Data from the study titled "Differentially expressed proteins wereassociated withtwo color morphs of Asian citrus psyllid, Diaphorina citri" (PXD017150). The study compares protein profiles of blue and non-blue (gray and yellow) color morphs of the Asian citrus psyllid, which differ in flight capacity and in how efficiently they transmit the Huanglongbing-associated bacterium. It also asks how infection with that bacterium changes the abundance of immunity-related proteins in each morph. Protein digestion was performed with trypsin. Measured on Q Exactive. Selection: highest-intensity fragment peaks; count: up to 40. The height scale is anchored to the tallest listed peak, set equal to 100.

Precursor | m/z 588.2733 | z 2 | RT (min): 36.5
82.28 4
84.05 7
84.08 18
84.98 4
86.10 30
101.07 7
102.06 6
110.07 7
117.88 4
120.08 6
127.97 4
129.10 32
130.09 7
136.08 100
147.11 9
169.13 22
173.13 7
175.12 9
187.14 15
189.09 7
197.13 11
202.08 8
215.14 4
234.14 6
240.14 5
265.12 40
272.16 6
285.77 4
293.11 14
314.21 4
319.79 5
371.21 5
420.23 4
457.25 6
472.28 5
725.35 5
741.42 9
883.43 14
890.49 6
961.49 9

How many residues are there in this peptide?
Length: 10 residues.

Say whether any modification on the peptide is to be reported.
Negative.

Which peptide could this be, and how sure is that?
YESATGFWSK
Confidence in the match: 0.99

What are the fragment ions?
mz,ion
147.11,y1
234.14,y2
420.23,y3
725.35,y6
883.43,y8
293.11,b2
129.10,y1-H2O
130.09,y1-NH3
265.12,a2
84.05,imm E-H2O
84.08,imm K-NH3
102.06,imm E
120.08,imm F
136.08,imm Y

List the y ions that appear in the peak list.
y1, y2, y3, y6 and y8.

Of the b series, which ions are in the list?
b2.

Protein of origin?
Twitchin-like (LOC103512724, A0A3Q0J0B8), residues 51 to 60; it is shared, with other genes numbering 1.

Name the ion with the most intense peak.
m/z 136.08 is identified as imm Y, representing the immonium ion of tyrosine.